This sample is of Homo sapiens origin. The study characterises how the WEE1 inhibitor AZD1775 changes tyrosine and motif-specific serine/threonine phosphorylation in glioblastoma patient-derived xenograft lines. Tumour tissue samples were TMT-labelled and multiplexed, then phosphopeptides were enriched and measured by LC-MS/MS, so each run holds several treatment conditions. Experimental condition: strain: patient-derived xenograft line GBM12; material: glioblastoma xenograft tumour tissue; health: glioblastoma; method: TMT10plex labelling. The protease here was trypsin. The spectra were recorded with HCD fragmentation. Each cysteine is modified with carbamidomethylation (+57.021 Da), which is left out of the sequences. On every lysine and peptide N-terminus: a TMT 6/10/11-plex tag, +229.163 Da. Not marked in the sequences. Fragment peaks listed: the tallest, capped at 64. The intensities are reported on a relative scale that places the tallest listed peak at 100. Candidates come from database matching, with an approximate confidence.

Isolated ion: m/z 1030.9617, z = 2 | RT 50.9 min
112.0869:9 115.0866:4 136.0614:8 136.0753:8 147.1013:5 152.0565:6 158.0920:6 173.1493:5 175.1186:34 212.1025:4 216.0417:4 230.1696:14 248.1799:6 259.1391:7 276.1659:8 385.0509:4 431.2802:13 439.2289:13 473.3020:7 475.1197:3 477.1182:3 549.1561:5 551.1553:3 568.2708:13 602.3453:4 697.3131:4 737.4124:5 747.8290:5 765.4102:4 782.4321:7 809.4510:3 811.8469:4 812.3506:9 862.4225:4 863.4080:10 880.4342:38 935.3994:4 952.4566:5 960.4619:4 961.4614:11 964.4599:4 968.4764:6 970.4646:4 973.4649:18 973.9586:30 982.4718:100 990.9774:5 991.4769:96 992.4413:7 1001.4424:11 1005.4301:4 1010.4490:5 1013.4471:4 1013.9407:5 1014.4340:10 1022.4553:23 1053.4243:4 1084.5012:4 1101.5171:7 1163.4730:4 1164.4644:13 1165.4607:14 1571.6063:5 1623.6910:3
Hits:
* SREYDQLY(ph)EEYTR, very high, 99%
Mods: phosphorylation on Y8
Monoisotopic mass: 2059.9091 Da
Precursor mass error: -0.1 ppm
From protein: Phosphatidylinositol 3-kinase regulatory subunit beta (PIK3R2, O00459)
Location: 457-469
Species: Homo sapiens
Precursor neutral mass: 2059.909 Da
Residues whose order the peaks leave open: S1-R2, L7-Y8
Ion assignments: 880.4342 (b5) | 175.1186 (y1) | 1022.4553 (parent-NH3++) | 230.1696 (cleaved tag) | 1165.4607 (y8-NH3 isotope) | 439.2289 (y3) | 568.2708 (y4) | 1164.4644 (y8-NH3) | 863.4080 (b5-NH3) | 112.0869 (Imm-R-NH3) | 276.1659 (y2) | 136.0753 (Imm-Y) | 473.3020 (b2) | 259.1391 (y2-NH3) | 158.0920 (y1-NH3) | 737.4124 (a4) | 1163.4730 (y8-H2O) | 862.4225 (b5-H2O) | 602.3453 (b3) | 765.4102 (b4) | 811.8469 (b10++) | 697.3131 (y5) | 216.0417 (Imm-Y(ph)) | 1053.4243 (y7)